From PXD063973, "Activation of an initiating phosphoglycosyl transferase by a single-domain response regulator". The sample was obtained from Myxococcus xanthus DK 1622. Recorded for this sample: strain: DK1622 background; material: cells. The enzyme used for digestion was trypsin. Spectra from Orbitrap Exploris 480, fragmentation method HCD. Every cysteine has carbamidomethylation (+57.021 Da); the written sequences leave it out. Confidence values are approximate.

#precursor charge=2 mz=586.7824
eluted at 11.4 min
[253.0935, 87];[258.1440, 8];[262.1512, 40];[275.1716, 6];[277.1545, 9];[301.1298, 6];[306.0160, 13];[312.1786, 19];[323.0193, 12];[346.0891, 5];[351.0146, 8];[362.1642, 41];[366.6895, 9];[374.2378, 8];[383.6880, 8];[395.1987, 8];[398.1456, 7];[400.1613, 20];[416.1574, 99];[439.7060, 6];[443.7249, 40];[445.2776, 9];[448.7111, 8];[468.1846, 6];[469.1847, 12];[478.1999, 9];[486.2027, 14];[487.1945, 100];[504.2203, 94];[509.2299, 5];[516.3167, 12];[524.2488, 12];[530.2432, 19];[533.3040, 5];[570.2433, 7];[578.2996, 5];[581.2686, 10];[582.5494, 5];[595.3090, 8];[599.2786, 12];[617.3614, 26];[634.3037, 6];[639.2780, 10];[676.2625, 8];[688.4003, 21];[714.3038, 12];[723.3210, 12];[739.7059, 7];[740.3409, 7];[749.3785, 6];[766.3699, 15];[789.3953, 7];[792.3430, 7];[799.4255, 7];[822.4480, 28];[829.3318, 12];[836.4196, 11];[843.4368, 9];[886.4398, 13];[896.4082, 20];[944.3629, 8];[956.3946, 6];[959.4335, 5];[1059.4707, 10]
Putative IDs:
  IYEKDFN[Deamidated]SR: 60%
Annotation:
262.15 → y2
277.15 → b2
439.71 → y7-H2O 2+
448.71 → y7 2+
524.25 → y4
530.24 → y8 2+
639.28 → y5
896.41 → y7
1059.47 → y8